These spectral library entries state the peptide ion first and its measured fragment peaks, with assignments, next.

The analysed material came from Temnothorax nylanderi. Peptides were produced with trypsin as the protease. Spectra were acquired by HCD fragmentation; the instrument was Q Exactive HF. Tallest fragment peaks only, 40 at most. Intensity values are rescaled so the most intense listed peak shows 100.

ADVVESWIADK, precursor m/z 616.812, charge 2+
129.102	53 "y1-H2O"
130.086	34 "y1-NH3"
136.076	35
147.113	44 "y1"
159.077	20 "a2"
159.092	15 "W immonium"
160.043	46
171.149	16
175.119	35
178.054	100
185.093	16
187.072	32 "b2"
187.107	50
201.124	26
207.112	18
210.027	36
213.088	20
228.266	62
229.120	21
235.111	15
260.198	15
261.973	36
262.139	22 "y2"
286.140	53 "b3"
304.131	15
333.178	30 "y3"
339.204	20
361.041	21
385.150	14
404.122	17
422.724	23
446.259	24 "y4"
452.776	15
632.344	18 "y5"
719.375	37 "y6"
844.438	16
845.431	14
848.414	65 "y7"
947.489	38 "y8"
1178.178	17
Estimated confidence: almost certain

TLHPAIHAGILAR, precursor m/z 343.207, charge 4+
160.043	40
166.061	39
169.097	42
175.119	71 "y1"
178.053	41
181.061	24
187.144	28 "a2"
199.070	58
205.957	25
210.025	23
223.156	32
228.271	62
229.130	22 "y2-NH3"
229.500	19
230.114	19
232.958	18
234.124	24
239.962	38
243.148	32
246.156	100 "y2"
251.152	68
260.953	39
262.056	18
278.964	31
306.957	67
307.966	41
324.967	94
334.187	18 "b3-H2O"
344.980	37
352.199	31 "b3"
359.241	58 "y3"
361.029	41
369.226	52 "y7^2"
386.225	25
449.753	19 "b9^2"
483.301	20
509.813	60 "y10^2"
529.344	56 "y5"
600.384	66 "y6"
737.446	49 "y7"
Estimated confidence: almost certain

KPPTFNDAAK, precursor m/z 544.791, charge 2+
115.021	9
120.081	8 "F immonium"
129.102	100 "y1-H2O"
130.086	24 "y1-NH3"
142.032	8
147.113	46 "y1"
160.043	23
165.139	16
167.094	9
171.113	10
176.019	7
178.053	69
196.068	9
200.141	7 "y2-H2O"
208.145	10 "b2-H2O"
210.025	27
218.149	11 "y2"
226.155	17 "b2"
228.253	25
228.285	15
261.156	14
263.043	7
289.185	12 "y3"
318.039	13
359.907	7
391.047	10
432.216	23 "y8^2"
480.742	92 "y9^2"
481.111	14
520.081	7
527.051	10
665.324	14 "y6"
672.300	17 "internal PPTFND"
766.377	15 "y7"
786.379	13
843.401	10
863.425	95 "y8"
942.457	11
960.472	34 "y9"
972.082	8
Estimated confidence: almost certain

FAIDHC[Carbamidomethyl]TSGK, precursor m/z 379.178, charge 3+
120.070	3
120.081	100 "F immonium"
125.071	4
129.102	21 "y1-H2O"
130.086	6 "y1-NH3"
136.076	8
147.113	8 "y1"
157.134	16 "internal AI-CO"
160.043	4
175.119	6
178.054	6
185.129	5 "internal AI"
187.043	5
191.118	14 "a2"
200.139	4
204.135	3 "y2"
210.026	4
219.114	4 "b2"
220.927	5
228.278	11
250.088	11
253.093	5 "internal DH"
301.187	5
345.156	5 "y6^2"
392.217	4 "y4"
402.670	11 "y7^2"
409.229	5
414.272	4
450.208	4 "y8-H2O^2"
459.214	6 "y8^2"
500.095	3
518.242	4
529.300	4
530.320	5
552.245	9 "y5"
626.314	3
643.342	12
689.303	7 "y6"
804.328	12 "y7"
882.280	3
Estimated confidence: almost certain